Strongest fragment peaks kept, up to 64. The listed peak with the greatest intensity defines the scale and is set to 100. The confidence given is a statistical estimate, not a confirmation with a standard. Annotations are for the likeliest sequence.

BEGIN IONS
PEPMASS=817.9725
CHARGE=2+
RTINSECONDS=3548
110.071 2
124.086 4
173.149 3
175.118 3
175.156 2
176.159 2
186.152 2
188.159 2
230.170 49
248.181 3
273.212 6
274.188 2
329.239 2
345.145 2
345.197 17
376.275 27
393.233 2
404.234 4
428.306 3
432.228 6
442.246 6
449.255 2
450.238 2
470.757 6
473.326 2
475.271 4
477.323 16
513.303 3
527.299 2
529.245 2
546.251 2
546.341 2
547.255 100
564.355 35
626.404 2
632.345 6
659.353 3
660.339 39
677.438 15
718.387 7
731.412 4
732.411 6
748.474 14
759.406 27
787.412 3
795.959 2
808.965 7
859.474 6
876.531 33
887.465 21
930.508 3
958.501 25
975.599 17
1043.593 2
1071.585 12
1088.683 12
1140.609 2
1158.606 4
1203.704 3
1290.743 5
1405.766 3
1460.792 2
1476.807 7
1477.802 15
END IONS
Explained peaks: 230.170 -> cleaved tag; 345.197 -> b1; 376.275 -> y1; 404.234 -> a2; 432.228 -> b2; 477.323 -> y2; 529.245 -> b3-18; 546.341 -> y3-18; 547.255 -> b3; 564.355 -> y3; 632.345 -> a4; 660.339 -> b4; 677.438 -> y4; 731.412 -> a5; 748.474 -> y5; 759.406 -> b5; 808.965 -> precursor-18(2+); 859.474 -> a7; 876.531 -> y7; 887.465 -> b7; 930.508 -> a8; 958.501 -> b8; 975.599 -> y8; 1043.593 -> a9; 1071.585 -> b9; 1088.683 -> y9; 1140.609 -> b10-18; 1158.606 -> b10; 1203.704 -> y10; 1290.743 -> y11
Putative peptide: [+229.1629]-DSDIVGAAISTK[+229.1629] (0.99)
Modified residues: a TMT 6/10/11-plex tag on the N-terminus and a TMT 6/10/11-plex tag on K12
Cleavages seen: 10 of 11
From protein: XK-related protein 7 (Xkr7, Q5GH64)
Species: Mus musculus
Residues whose order the peaks leave open: G6-A7

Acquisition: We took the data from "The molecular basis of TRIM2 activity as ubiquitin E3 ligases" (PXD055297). Organisms in this study: Homo sapiens and Mus musculus. Sample conditions: method: TMT isobaric labelling, high pH reversed-phase fractionation, nanoLC-MS/MS DDA; fraction: fraction 11. Digestion enzyme: trypsin. MS/MS fragmentation: HCD.